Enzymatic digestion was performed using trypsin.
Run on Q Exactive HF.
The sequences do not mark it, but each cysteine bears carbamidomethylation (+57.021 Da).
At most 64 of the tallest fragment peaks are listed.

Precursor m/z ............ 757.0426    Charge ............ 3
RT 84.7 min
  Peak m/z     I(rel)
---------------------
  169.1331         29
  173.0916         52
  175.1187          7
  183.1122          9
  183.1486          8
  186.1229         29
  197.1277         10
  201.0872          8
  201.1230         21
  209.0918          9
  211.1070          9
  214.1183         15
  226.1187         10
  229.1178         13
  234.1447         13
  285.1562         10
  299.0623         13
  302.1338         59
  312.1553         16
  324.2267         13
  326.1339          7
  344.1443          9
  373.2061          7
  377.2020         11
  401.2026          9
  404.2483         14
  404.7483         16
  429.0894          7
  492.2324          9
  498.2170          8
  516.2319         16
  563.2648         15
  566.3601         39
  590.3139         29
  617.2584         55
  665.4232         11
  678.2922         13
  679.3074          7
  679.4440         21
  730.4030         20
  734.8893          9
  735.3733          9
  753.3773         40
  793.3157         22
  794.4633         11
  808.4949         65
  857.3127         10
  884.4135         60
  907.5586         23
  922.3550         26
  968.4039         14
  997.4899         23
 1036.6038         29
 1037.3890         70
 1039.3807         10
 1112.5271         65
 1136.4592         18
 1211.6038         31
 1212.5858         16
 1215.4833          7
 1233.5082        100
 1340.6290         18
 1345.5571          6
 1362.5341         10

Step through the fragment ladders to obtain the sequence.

The neutral mass calculated from the precursor m/z 757.0426 and charge 3+ is 2268.106 Da.

y series from the C-terminal end, starting value H2O + H+ (19.018):
y(n) 377.2020: +358.1842 = a gap of unknown composition
y(n) 492.2324: +115.0304 = D
y(n) 563.2648: +71.0324 = A
y(n) 678.2922: +115.0274 = D
y(n) 793.3157: +115.0235 = D
y(n) 922.3550: +129.0393 = E
y(n) 1037.3890: +115.0340 = D
y(n) 1136.4592: +99.0702 = V
y(n) 1233.5082: +97.0490 = P
y(n) 1362.5341: +129.0259 = E
MH+ minus the last y ion: 906.58 = a gap of unknown composition

b series, N-terminal residue first, counted from a proton (1.007):
b(n) 566.3601: +565.3528 = a gap of unknown composition
b(n) 679.4440: +113.0839 = L/I
b(n) 808.4949: +129.0509 = E
b(n) 907.5586: +99.0637 = V
b(n) 1036.6038: +129.0452 = E

So far the sequence reads [565.3528 Da]LEVEPVDEDDAD[358.1842 Da], with masses in place of the unread parts. L is written for L/I.

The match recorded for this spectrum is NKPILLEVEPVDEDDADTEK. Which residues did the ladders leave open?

- NKPIL: calculated 565.359, observed 565.3528
- TEK: calculated 358.185, observed 358.1842
The peptide's calculated mass is 2268.101 Da.

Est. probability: 99%
Fragment annotation:
  377.2020 y(3)
  492.2324 y(4)
  563.2648 y(5)
  678.2922 y(6)
  793.3157 y(7)
  922.3550 y(8)
  1037.3890 y(9)
  1136.4592 y(10)
  1233.5082 y(11)
  617.2584 y(11)++
  1362.5341 y(12)
  566.3601 b(5)
  679.4440 b(6)
  808.4949 b(7)
  404.7483 b(7)++
  907.5586 b(8)
  1036.6038 b(9)
  997.4899 b(18)++
  1215.4833 y(11)-H2O
  226.1187 b(2)-NH3
  169.1331 int PV-CO
  197.1277 int PV
  201.1230 int EV-CO
  211.1070 int EV-H2O
  229.1178 int EV
  312.1553 int PVD
  324.2267 int PIL
  326.1339 int VDE-H2O
  344.1443 int VDE
  665.4232 int PILLEV